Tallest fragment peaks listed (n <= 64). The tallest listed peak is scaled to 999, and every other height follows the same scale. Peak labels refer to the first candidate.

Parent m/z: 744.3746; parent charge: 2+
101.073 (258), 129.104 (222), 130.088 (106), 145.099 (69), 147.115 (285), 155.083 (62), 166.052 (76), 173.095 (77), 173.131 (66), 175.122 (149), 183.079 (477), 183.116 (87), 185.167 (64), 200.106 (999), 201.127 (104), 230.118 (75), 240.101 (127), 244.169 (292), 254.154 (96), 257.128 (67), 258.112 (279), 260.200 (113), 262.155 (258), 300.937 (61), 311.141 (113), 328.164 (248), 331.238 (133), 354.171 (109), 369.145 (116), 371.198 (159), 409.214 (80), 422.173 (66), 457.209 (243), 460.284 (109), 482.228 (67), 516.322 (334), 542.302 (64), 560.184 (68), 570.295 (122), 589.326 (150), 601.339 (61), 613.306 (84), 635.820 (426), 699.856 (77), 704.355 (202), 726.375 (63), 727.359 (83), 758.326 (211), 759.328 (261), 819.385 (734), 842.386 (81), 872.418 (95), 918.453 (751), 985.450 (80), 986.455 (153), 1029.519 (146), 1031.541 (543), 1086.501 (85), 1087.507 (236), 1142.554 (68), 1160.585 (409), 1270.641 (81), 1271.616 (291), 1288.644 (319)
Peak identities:
- y(1), 147.115
- y(2), 260.200
- y(3), 331.238
- y(4), 460.284
- y(5), 589.326
- y(6), 704.355
- y(7), 819.385
- y(8), 918.453
- y(9), 1031.541
- y(10), 1160.585
- y(11), 1288.644
- b(2), 200.106
- b(3), 328.164
- b(4), 457.209
- b(5), 570.295
- y(1)-H2O, 129.104
- y(1)-NH3, 130.088
- y(11)-H2O, 1270.641
- y(11)-NH3, 1271.616
- y(11)-H2O 2+, 635.820
- y(12)-H2O 2+, 699.856
- b(2)-NH3, 183.079
- b(3)-NH3, 311.141
- a(5), 542.302
- QE-CO internal, 230.118
- QE-H2O internal, 240.101
- QQ internal, 257.128
- QE internal, 258.112
- QEL internal, 371.198
- Q immonium, 101.073
Peptide: AQQELVDDEEALK
How sure: 99%
Competing matches: none
Modifications: none | Calculated monoisotopic mass: 1486.7151 Da | Error: +13.1 ppm | Share of listed intensity explained: 67% | Measured neutral mass: 1486.735 Da | Stretches of unproven order: A1-Q2

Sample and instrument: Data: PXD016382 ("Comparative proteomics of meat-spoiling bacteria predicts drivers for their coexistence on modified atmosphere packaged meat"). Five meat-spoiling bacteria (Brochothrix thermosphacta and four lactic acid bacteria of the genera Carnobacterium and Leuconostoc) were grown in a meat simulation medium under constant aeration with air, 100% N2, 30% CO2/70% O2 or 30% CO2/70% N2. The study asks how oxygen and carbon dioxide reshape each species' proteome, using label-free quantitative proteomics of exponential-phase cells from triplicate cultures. Experimental condition: material: bacterial cells; medium: meat simulation medium; time: exponential growth phase. Proteins were cut into peptides with trypsin. Measured on Q Exactive HF-X (HCD).